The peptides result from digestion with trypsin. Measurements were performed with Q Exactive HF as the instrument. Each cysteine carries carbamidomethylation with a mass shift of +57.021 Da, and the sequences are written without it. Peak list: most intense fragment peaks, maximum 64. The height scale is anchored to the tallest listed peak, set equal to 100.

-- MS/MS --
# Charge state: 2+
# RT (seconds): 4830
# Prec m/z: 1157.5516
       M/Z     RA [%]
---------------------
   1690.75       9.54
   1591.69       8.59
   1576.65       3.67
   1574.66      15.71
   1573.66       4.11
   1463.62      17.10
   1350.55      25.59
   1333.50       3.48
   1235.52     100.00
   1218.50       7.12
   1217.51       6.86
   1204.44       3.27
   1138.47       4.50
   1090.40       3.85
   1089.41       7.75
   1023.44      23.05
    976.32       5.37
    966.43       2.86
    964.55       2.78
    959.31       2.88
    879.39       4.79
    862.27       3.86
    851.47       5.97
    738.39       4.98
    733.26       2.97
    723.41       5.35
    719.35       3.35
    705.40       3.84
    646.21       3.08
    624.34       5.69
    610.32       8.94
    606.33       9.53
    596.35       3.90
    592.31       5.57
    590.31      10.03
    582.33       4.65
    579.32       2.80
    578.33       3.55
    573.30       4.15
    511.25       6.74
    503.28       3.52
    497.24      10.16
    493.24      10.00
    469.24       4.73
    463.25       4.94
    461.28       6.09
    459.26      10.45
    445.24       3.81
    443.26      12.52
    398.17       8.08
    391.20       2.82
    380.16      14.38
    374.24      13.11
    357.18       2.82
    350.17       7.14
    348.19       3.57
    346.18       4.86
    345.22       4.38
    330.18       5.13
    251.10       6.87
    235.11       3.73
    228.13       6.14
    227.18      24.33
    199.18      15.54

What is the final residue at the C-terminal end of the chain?
Lysine (K).

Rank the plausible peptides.
IIFSYVQLDPDGSCESENIK
Conf.: very strong, 99%

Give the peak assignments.
199.18 = a2 | 227.18 = b2 | 228.13 = VQ internal | 235.11 = FS internal | 251.10 = SY internal | 330.18 = IFS-H2O internal | 348.19 = IFS internal | 350.17 = SYV internal | 357.18 = QLD internal | 374.24 = b3 | 380.16 = FSY-H2O internal | 391.20 = YVQ internal | 398.17 = FSY internal | 443.26 = b4-H2O | 461.28 = b4 | 497.24 = FSYV internal | 503.28 = y4 | 511.25 = IFSY internal | 590.31 = y5 | 596.35 = a5 | 606.33 = b5-H2O | 624.34 = b5 | 646.21 = PDGSCE internal | 705.40 = b6-H2O | 719.35 = y6 | 723.41 = b6 | 851.47 = b7 | 879.39 = y7 | 964.55 = b8 | 966.43 = y8 | 1023.44 = y9 | 1138.47 = y10 | 1217.51 = y11-H2O | 1218.50 = y11-NH3 | 1235.52 = y11 | 1350.55 = y12 | 1463.62 = y13 | 1574.66 = y14-NH3 | 1591.69 = y14 | 1690.75 = y15